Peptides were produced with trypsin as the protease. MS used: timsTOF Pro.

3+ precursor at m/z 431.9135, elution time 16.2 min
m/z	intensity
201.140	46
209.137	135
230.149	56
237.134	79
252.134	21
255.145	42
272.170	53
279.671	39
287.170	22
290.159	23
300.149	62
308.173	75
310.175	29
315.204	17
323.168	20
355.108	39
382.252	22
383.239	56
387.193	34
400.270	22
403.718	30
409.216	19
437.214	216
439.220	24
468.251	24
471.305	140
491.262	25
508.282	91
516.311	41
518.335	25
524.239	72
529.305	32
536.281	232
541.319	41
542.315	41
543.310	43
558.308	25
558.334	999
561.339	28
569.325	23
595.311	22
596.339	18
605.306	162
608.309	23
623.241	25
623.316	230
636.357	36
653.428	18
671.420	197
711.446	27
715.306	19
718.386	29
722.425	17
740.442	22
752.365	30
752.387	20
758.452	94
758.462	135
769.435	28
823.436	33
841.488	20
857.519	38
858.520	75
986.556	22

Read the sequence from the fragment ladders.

The 3+ precursor at m/z 431.9135 corresponds to a neutral mass of 1292.719 Da.

The y ladder begins at 19.018 (water plus a proton) and is read from the C-terminus:
y2 272.170: +253.152 = a gap, perhaps P + R
y3 400.270: +128.100 = K
y4 471.305: +71.035 = A
y5 558.334: +87.029 = S
y6 671.420: +113.086 = L/I
y7 758.452: +87.032 = S
y8 857.519: +99.067 = V
y9 986.556: +129.037 = E
Difference between MH+ and the last y ion: 307.17 = residues left unassigned

The b ions, taken from the N-terminus, build up from a proton (1.007):
b2 237.134: +236.127 = a gap, perhaps H + V
b3 308.173: +71.039 = A
b4 437.214: +129.041 = E
b5 536.281: +99.067 = V
b6 623.316: +87.035 = S
b8 823.436: +200.120 = a gap, perhaps L/I + S, or T + V

These singly charged ions give only part of the sequence: <236.127>AEVSLSAK<253.152>. L stands for leucine or isoleucine, which have the same mass.

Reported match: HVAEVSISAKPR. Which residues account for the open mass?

236.127: HV, 236.127 by calculation
253.152: PR, 253.154 by calculation
Its calculated mass is 1292.720 Da, and the precursor gives 1292.719.

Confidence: 99%
Interpreted peaks: a(2) at 209.137, b(2) at 237.134, y(2)-NH3 at 255.145, y(2) at 272.170, y(5)++ at 279.671, internal SAK at 287.170, b(3)-H2O at 290.159, b(3) at 308.173, y(3)-NH3 at 383.239, y(3) at 400.270, b(4) at 437.214, y(4) at 471.305, y(10)++ at 529.305, b(5) at 536.281, y(5)-NH3 at 541.319, y(5) at 558.334, b(6)-H2O at 605.306, b(6) at 623.316, y(6) at 671.420, b(7)-H2O at 718.386, y(7)-H2O at 740.442, y(7) at 758.452, b(8) at 823.436, y(8) at 857.519, y(9) at 986.556